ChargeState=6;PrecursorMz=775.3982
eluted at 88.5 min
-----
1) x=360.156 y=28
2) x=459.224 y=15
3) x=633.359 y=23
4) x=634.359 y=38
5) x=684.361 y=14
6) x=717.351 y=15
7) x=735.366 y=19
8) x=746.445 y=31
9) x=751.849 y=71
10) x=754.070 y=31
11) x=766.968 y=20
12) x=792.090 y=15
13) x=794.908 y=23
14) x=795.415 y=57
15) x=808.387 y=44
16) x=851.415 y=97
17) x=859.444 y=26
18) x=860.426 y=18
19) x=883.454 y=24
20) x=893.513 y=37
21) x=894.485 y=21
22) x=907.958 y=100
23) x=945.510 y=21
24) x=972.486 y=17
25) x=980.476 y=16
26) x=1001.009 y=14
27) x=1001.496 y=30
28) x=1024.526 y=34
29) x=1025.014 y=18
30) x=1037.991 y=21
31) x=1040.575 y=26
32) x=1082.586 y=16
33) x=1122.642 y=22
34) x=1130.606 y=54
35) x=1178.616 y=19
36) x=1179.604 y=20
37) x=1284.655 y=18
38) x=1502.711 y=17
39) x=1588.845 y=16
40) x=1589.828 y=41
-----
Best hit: AKPGPQDTVERPFYDLWASDNPLDRPLVGQDEFFLEQTKK
Probability correct: 90%
PTMs: none; Theoretical neutral mass: 4646.3082 Da; Share of listed intensity explained: 55%; Protein: Ribosome biogenesis protein NOP53 (NOP53, Q9NZM5); Residues: 180-219; Protein's organism: Homo sapiens; Stretches of unproven order: A1-T8, E10-R11, P12-D15, S19-D20, P22-V28, G29-Q30, D31-E32, E36-K40
Peak labels:
633.359,y5
735.366,y12^2
746.445,y6
754.070,y19^3
792.090,y20^3
795.415,b8
851.415,b15^2
859.444,y22^3
893.513,y7
894.485,b9
907.958,b16^2
1001.009,b17^2
1040.575,y8
1130.606,y19^2
1178.616,y20-H2O^2
1179.604,b11
1284.655,y10
1589.828,b28^2

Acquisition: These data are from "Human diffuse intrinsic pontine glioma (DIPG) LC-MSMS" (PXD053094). The origin of the sample is Homo sapiens. Conditions of this sample: material: anti-Flag immunoprecipitate from whole-cell lysate; extract: Flag affinity pull-down, SDS-PAGE gel bands. The proteins were cleaved with trypsin. Tandem mass spectra were obtained on Q Exactive HF by means of HCD fragmentation.